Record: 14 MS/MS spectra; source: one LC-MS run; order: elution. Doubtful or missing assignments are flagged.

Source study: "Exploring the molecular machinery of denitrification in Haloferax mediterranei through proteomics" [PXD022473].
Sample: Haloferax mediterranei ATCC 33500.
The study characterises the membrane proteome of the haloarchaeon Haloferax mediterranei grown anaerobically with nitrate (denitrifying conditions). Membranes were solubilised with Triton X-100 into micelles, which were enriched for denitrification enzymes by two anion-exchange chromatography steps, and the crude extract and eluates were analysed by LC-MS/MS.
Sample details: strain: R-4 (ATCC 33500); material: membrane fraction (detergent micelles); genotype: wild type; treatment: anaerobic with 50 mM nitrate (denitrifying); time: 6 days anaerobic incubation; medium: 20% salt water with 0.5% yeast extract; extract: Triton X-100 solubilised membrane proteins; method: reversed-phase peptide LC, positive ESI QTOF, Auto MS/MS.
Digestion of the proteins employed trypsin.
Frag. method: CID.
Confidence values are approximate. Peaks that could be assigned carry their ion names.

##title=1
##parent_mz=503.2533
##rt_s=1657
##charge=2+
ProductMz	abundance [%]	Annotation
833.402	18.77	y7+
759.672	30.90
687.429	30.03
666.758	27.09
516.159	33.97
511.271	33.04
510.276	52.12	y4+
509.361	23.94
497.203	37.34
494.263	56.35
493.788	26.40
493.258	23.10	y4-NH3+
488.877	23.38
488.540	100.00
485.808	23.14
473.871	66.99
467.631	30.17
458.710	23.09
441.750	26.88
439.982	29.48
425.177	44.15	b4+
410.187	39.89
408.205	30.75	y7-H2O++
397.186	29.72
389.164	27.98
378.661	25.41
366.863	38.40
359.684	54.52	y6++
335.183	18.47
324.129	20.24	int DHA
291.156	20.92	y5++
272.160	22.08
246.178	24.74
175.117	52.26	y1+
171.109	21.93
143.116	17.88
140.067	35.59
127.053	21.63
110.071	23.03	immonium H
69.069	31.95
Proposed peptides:
  ATDHAPHTR (prob. 0.90)

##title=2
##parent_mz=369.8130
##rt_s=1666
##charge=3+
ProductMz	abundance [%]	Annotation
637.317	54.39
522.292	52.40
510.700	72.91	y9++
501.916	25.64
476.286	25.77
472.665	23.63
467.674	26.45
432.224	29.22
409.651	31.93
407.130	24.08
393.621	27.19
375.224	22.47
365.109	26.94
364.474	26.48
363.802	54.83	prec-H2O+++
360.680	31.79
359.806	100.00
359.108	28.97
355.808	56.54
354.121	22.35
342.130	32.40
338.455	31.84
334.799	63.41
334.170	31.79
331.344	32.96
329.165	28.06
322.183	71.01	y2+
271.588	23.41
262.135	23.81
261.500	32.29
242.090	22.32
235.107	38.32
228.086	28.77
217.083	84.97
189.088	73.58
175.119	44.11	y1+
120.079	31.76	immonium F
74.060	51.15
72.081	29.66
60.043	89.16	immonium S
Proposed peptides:
  SSGQAMGEFR plus a calcium ion in place of two protons (+37.947 Da), site not determined (prob. 0.30)
  something else (prob. 0.70)

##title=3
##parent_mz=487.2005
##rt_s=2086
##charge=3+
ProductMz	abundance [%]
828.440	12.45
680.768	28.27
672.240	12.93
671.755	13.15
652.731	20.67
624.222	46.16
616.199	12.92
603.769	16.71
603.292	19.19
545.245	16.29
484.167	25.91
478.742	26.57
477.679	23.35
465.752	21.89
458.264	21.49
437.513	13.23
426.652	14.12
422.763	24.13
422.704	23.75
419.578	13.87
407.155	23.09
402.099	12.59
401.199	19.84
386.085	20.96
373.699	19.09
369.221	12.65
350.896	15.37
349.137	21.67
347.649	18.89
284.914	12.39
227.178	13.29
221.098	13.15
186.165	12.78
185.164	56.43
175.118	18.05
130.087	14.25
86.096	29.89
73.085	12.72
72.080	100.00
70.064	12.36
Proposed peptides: not identified

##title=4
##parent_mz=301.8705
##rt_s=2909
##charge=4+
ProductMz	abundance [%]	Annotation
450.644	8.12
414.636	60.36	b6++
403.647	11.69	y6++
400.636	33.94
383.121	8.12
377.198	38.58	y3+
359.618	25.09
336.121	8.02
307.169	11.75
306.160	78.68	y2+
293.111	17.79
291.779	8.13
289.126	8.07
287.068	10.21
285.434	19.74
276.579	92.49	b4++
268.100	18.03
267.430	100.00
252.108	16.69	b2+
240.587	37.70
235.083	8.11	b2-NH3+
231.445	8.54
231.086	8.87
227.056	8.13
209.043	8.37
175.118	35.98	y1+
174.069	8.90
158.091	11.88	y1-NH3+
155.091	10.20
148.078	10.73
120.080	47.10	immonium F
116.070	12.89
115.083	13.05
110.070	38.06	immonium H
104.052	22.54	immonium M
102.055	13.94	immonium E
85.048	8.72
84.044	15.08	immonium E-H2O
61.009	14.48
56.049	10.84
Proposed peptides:
  HNFDFEAMR plus a calcium ion in place of two protons (+37.947 Da), site not determined (prob. 0.90)

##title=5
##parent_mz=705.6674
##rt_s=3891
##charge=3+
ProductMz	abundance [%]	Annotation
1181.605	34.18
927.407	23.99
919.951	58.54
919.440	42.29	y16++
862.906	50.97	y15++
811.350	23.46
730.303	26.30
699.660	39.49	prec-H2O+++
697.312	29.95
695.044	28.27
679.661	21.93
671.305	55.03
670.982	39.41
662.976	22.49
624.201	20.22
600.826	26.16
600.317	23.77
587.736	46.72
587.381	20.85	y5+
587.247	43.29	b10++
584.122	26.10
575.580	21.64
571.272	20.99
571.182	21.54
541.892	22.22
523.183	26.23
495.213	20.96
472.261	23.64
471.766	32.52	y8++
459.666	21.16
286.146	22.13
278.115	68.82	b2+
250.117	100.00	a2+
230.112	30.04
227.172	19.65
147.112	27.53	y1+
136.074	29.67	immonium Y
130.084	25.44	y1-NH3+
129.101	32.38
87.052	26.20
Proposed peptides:
  NYIESGVDEKPEELLVDK with a calcium ion in place of two protons (+37.947 Da) (unlocalised) (prob. 0.40)
  something else (prob. 0.60)

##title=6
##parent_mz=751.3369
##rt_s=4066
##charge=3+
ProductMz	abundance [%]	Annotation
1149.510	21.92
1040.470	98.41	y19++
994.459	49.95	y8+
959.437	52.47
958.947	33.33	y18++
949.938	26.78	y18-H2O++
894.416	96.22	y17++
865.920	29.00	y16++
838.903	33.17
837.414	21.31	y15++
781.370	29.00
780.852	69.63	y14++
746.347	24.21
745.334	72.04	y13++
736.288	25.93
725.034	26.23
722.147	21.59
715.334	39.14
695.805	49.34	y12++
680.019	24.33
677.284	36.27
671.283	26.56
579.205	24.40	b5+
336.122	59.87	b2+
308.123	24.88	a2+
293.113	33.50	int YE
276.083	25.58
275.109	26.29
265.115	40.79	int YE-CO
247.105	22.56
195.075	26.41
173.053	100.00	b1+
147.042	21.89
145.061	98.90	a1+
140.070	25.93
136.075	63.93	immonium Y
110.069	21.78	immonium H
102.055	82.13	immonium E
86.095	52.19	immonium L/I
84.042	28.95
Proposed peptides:
  [Carbamyl]-EYEGGIAVGSHDPEMIDYAR (prob. 0.40)
  something else (prob. 0.60)

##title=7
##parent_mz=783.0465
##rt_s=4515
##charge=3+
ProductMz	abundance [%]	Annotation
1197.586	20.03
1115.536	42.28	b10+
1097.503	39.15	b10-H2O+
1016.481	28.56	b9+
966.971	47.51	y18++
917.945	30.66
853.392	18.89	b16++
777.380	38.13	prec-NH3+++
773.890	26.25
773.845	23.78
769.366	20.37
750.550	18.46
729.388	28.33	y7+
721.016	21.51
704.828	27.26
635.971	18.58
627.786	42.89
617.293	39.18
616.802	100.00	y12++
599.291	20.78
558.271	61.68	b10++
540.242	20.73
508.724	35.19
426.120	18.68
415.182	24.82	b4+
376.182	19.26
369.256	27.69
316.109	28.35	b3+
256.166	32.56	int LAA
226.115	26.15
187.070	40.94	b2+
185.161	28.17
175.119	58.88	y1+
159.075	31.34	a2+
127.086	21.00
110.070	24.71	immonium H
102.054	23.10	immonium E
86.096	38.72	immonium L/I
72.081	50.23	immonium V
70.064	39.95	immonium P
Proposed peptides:
  DAEVVETIHVPGAYDSPLAADR, carrying a sodium ion in place of a proton (+21.982 Da) at an undetermined site (prob. 0.40)
  something else (prob. 0.60)

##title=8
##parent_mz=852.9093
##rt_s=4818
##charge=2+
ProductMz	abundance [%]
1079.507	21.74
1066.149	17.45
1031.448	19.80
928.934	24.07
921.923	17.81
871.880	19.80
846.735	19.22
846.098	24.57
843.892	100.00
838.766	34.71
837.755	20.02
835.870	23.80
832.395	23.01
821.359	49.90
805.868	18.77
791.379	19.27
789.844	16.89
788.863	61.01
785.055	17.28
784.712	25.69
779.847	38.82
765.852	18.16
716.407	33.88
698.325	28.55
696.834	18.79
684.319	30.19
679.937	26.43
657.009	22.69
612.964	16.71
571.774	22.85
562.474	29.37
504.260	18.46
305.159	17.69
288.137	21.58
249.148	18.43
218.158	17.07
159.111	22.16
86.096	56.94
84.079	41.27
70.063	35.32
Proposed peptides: not identified

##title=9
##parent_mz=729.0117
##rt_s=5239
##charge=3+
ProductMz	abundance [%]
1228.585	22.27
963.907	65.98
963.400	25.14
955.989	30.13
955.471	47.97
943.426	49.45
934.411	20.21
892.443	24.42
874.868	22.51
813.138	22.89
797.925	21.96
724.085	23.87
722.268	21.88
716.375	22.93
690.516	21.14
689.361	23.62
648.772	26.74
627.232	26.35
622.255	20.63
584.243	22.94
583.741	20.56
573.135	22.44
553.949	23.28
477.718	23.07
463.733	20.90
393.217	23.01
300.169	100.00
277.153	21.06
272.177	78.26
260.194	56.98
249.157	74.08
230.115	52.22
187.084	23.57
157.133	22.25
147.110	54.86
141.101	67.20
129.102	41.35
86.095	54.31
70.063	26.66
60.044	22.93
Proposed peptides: no confident match

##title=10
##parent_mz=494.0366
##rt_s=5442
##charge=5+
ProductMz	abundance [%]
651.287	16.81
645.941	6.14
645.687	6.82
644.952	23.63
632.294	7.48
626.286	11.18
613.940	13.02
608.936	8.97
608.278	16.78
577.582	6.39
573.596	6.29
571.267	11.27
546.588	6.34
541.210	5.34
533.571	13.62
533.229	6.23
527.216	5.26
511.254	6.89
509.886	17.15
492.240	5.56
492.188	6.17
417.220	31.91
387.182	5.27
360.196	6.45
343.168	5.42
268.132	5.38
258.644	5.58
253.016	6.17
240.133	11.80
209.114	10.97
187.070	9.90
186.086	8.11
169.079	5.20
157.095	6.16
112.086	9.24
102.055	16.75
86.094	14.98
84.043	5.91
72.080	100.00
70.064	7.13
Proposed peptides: no peptide assigned

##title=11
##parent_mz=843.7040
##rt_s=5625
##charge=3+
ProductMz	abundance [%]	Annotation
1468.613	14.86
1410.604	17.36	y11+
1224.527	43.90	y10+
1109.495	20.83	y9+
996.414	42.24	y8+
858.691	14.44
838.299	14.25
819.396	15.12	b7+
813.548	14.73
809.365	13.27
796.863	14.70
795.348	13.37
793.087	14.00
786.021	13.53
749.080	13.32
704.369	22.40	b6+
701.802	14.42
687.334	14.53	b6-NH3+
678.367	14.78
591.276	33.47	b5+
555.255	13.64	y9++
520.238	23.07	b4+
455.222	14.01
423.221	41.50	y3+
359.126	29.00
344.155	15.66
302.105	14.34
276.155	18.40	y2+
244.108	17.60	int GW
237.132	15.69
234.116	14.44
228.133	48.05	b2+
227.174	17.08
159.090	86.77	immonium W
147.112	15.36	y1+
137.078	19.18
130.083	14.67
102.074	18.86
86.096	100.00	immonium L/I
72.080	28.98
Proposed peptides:
  LNYEALDDQGWDLDDDDLFEK (prob. 0.99)

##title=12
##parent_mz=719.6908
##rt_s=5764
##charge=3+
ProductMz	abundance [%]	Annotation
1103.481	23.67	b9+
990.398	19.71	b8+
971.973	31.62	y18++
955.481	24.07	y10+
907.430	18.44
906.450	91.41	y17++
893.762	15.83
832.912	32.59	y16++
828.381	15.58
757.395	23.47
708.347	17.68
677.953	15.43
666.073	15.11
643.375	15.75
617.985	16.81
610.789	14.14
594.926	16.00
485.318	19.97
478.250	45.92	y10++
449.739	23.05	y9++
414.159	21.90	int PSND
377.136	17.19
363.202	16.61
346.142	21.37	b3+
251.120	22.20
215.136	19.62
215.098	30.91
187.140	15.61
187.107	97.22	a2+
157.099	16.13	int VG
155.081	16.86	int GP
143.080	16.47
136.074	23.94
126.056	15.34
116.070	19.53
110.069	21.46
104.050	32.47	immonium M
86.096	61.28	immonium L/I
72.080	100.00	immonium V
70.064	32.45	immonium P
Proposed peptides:
  DVMFNDFVIVGPSNDPAGIK and a sodium ion in place of a proton (+21.982 Da), position not fixed by the fragments (prob. 0.40)
  something else (prob. 0.60)

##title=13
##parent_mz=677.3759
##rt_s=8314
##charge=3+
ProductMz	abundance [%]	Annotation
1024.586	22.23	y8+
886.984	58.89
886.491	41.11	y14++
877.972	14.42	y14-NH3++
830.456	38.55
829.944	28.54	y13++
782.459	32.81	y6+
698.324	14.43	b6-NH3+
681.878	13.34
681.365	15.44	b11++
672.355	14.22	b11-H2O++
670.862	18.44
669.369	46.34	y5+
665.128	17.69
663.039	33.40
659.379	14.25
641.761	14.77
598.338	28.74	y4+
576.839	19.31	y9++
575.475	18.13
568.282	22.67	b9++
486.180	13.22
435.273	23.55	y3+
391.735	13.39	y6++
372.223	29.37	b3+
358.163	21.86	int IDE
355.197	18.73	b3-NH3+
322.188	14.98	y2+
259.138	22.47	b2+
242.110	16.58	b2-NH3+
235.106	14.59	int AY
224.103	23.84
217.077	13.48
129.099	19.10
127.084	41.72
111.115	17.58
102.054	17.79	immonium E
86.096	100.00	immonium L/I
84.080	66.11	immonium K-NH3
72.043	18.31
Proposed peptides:
  SK[Carbamyl]IDEVYKELLAYLFR (prob. 0.75)
  [Carbamyl]-SKIDEVYKELLAYLFR (prob. 0.10)
  something else (prob. 0.15)
The peaks do not settle the modification site.

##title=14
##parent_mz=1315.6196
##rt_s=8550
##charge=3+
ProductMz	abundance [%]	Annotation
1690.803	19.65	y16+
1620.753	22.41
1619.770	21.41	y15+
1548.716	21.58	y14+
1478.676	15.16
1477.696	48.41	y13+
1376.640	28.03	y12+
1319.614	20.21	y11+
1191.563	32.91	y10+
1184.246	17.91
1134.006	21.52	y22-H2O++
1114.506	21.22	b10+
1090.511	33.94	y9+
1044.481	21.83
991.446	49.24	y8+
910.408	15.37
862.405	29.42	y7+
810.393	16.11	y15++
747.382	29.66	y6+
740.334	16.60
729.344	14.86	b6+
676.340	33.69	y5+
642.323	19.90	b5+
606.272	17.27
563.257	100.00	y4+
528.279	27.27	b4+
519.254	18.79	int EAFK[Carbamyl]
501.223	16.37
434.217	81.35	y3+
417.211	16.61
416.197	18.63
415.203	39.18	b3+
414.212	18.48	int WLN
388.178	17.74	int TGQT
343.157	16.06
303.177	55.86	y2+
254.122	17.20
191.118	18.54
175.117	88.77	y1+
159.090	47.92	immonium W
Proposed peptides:
  DIWLNSANEAFK[Carbamyl]EVMGTSAFAAATGQTVEDALEMQR (prob. 0.90)